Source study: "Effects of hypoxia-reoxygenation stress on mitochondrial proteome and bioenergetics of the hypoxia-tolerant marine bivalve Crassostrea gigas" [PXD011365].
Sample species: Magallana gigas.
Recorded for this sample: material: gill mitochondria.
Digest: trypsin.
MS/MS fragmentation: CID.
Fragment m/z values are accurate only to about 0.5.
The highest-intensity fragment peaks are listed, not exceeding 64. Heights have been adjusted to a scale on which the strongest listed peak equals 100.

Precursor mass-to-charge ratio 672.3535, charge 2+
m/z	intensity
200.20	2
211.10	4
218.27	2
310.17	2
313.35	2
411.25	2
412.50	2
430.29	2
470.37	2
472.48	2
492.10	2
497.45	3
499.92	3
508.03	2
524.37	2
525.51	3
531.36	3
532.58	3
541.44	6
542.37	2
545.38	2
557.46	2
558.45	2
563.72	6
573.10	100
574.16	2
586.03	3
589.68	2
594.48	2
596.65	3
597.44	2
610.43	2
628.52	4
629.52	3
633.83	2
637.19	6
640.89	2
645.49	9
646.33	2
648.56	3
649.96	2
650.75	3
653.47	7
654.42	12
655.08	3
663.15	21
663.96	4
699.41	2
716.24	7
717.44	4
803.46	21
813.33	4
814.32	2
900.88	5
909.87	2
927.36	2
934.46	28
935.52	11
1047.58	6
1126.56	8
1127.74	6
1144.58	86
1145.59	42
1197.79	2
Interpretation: AKPIMSANPSEAK
Conf.: 99%
Competing matches: nothing close
PTMs: none
Calculated mass: 1342.6915 Da
Precursor mass error: +0.7 ppm
Cleavages seen: 7 of 12
Peaks accounted for: 218.27: y2, 531.36: y5, 645.49: y6, 803.46: y8, 934.46: y9, 1047.58: y10, 1144.58: y11, 573.10: y11++, 541.44: b5, 813.33: b8, 610.43: b6-H2O, 663.15: p-H2O++, 542.37: b5 isotope, 646.33: y6 isotope, 814.32: b8 isotope, 935.52: y9 isotope, 1145.59: y11 isotope